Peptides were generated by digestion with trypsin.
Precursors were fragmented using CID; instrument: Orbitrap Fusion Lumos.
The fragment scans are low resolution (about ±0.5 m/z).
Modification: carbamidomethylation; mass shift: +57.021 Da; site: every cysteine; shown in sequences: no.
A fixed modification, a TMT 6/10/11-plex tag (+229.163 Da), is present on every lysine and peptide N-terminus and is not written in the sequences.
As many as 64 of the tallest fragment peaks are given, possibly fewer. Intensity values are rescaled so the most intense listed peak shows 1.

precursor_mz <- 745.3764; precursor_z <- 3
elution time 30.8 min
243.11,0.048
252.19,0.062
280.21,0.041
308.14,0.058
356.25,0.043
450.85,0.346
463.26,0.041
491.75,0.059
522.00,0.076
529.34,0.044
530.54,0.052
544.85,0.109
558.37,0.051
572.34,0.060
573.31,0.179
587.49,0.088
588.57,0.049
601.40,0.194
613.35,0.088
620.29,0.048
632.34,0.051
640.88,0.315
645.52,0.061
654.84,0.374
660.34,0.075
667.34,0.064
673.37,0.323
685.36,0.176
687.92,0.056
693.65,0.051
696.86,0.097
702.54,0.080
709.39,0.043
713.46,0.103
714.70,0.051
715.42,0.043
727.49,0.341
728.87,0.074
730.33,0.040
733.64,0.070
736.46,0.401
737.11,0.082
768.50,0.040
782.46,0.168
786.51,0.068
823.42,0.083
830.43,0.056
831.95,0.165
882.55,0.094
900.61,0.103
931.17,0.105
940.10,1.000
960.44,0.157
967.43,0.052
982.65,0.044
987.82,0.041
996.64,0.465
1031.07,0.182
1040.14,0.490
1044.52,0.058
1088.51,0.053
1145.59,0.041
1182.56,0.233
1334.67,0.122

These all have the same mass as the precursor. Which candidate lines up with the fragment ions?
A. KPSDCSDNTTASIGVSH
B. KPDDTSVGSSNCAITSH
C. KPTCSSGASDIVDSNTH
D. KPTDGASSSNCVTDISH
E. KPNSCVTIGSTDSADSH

Option D.

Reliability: secure
Fragment assignments: 243.11 [y2] | 356.25 [y3] | 572.34 [y5] | 1334.67 [y13] | 587.49 [b1] | 900.61 [b4] | 450.85 [b4++] | 558.37 [b7++] | 645.52 [b9++] | 702.54 [b10++] | 782.46 [b11++] | 831.95 [b12++] | 940.10 [b14++] | 996.64 [b15++] | 1040.14 [b16++] | 768.50 [b3-NH3] | 931.17 [b14-H2O++] | 1031.07 [b16-H2O++] | 823.42 [b12-NH3++ or b12-H2O++] | 882.55 [b13++ or b4-H2O]